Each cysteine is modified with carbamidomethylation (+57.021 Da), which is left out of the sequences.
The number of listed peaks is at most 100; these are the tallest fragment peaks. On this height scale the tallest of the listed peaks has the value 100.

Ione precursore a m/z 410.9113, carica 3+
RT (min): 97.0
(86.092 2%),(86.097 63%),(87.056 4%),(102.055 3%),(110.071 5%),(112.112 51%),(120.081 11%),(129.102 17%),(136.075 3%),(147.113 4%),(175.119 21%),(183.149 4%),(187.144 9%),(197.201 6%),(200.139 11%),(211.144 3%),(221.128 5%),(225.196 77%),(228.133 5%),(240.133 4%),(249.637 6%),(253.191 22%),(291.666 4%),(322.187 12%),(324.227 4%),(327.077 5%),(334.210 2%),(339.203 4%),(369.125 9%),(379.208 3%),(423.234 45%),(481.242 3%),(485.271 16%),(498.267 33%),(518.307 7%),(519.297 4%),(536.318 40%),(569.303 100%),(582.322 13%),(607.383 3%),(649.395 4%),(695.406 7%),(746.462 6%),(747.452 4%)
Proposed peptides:
1. NLKEPLLTFR (0.99)
Error: -0.9 ppm
Matched intensity: 42%
Bonds covered: 7 of 9
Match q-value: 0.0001
Taxon: Homo sapiens
Explained peaks: {"86.097": "Imm-L/I", "423.234": "y(3)", "536.318": "y(4)", "175.119": "y(1)", "485.271": "b(4)", "582.322": "b(5)", "322.187": "y(2)", "120.081": "Imm-F", "200.139": "a(2)", "695.406": "b(6)", "518.307": "y(4)-H2O", "228.133": "b(2)", "324.227": "int(PLL)", "87.056": "a(1)", "291.666": "b(5)^2", "183.149": "int(PL-CO)", "649.395": "y(5)", "339.203": "b(3)-NH3", "211.144": "int(PL)", "102.055": "Imm-E"}

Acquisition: Source organism: Homo sapiens. Sample conditions: strain: MiaPaCa-2; material: cell lysate immunoprecipitate; genotype: GFP-NUPR1 overexpression; treatment: glucose starvation; time: 24 h; extract: anti-GFP immunoprecipitation (GFP-Trap). For digestion, trypsin was used. Acquired on Q Exactive Plus with HCD.